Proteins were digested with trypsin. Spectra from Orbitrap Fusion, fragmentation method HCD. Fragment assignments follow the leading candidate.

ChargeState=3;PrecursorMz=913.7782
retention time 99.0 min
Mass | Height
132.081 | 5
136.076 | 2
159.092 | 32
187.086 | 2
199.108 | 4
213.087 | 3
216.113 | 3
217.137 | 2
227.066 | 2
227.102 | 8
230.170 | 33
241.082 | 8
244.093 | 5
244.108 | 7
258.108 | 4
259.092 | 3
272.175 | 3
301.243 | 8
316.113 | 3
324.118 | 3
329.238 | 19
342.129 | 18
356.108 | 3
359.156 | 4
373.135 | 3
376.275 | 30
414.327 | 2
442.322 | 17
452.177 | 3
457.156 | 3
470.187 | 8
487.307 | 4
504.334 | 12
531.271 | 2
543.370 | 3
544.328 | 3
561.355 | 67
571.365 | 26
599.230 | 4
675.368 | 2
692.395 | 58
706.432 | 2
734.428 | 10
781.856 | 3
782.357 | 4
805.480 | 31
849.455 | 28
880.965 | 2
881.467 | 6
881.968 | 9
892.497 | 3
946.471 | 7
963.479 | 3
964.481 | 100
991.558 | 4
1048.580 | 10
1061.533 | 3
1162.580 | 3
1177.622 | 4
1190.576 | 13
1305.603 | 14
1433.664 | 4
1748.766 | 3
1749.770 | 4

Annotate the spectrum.
376.275 [y1], 504.334 [y2], 561.355 [y3], 692.395 [y4], 805.480 [y5], 991.558 [y6], 1048.580 [y7], 1177.622 [y8], 329.238 [b1], 442.322 [b2], 571.365 [b3], 734.428 [b4], 849.455 [b5], 964.481 [b6], 1061.533 [b7], 1190.576 [b8], 1305.603 [b9], 1433.664 [b10], 1748.766 [b13], 487.307 [y2-NH3], 544.328 [y3-NH3], 675.368 [y4-NH3], 946.471 [b6-H2O], 301.243 [a1], 414.327 [a2], 543.370 [a3], 706.432 [a4], 1162.580 [a8], 199.108 [int PE-CO], 213.087 [int DP], 216.113 [int GW-CO], 227.102 [int PE], 241.082 [int EE-H2O], 244.093 [int DQ], 244.108 [int GW], 258.108 [int QE], 259.092 [int EE], 316.113 [int EEG], 324.118 [int DPE-H2O], 342.129 [int DPE], 373.135 [int EDQ], 457.156 [int DDPE], 470.187 [int PEDQ], 599.230 [int PEDQE], 136.076 [Y immonium], 159.092 [W immonium], 230.170 [cleaved tag], 1749.770 [b13 iso1]

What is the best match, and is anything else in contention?
1) (+229.16)-VIEYDDPEDQEEGWLMGQK(+229.16): confident, 99%

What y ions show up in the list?
y1, y2, y3, y4, y5, y6, y7 and y8.

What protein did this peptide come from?
Amphiphysin (Amph, Q7KLE5), residues 567 to 585.